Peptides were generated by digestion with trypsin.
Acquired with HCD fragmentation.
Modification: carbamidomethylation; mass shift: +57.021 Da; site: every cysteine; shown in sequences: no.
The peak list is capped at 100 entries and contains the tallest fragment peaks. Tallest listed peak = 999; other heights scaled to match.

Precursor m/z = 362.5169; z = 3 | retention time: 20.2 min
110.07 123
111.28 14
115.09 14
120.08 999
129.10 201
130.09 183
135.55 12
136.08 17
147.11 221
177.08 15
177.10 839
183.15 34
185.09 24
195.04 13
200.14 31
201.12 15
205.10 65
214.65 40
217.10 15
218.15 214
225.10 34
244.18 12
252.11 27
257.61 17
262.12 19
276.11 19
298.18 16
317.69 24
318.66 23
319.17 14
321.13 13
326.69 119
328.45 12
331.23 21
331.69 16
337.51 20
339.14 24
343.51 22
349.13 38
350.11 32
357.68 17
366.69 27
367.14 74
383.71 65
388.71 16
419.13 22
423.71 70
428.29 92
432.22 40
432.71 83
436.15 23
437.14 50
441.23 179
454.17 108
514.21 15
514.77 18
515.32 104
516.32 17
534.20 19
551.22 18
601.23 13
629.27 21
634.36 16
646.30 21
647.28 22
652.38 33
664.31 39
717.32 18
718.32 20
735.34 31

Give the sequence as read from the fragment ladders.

A neutral mass of 1084.529 Da follows from the precursor at m/z 362.5169 with charge 3+.

In the y series, reading runs from the C-terminus and begins at water plus a proton (19.018):
y1 147.11: +128.09 = K
y2 218.15: +71.04 = A
y3 331.23: +113.08 = L/I
y4 428.29: +97.06 = P
y5 515.32: +87.03 = S
y6 652.38: +137.06 = H
The whole peptide (MH+) lies 433.16 above the last y ion, matching unidentified residues

Sequence with mass gaps: [gap 433.16]HSPLAK. L is written for L/I.

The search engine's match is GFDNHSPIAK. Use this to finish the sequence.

The gap of 433.16 is GFDN, calculated 433.160.
Peptide mass: 1084.530 Da (calculated).

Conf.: very strong
Interpreted peaks:
  110.07 H immonium
  120.08 F immonium
  129.10 y1-H2O
  130.09 y1-NH3
  147.11 y1
  177.10 a2
  185.09 internal SP
  200.14 y2-H2O
  201.12 y2-NH3
  205.10 b2
  214.65 y4++
  218.15 y2
  225.10 internal HS
  252.11 internal NH
  298.18 internal SPI
  317.69 y6-H2O++
  326.69 y6++
  331.23 y3
  339.14 internal NHS
  343.51 y9+++
  367.14 internal DNH
  383.71 y7++
  428.29 y4
  432.22 y8-H2O++
  432.71 y8-NH3++
  441.23 y8++
  454.17 internal DNHS
  514.21 internal FDNH
  515.32 y5
  634.36 y6-H2O
  652.38 y6